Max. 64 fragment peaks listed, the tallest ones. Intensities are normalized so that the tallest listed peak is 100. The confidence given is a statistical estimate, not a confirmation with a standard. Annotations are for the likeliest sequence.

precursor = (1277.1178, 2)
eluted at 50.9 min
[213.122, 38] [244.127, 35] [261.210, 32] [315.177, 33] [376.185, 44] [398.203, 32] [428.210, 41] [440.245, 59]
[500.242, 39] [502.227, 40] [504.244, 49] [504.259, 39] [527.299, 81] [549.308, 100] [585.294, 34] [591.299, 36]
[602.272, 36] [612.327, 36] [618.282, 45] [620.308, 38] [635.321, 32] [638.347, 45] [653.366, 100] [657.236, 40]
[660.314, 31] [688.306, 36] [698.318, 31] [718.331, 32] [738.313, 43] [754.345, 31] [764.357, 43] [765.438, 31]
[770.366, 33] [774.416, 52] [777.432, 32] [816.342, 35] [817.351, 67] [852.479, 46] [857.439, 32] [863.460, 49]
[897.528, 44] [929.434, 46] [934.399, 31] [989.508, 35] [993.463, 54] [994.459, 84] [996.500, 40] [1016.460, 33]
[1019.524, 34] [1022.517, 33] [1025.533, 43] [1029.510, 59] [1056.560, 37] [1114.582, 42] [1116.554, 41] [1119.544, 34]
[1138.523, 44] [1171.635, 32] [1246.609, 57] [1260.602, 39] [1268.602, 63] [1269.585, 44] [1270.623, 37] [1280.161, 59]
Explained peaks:
549.308	y5
816.342	b8
929.434	b9
1270.623	b12
754.345	y14-H2O++
1268.602	precursor-NH3++
Proposed peptide: AVSNSNNEIVEISNSLGM[Oxidation]ESAMLK
Est. probability: 60%

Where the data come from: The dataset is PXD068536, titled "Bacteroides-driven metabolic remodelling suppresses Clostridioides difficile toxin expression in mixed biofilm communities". The sample comes from Phocaeicola dorei CL02T00C15. Protease for the digest: trypsin. Instrument: timsTOF Pro.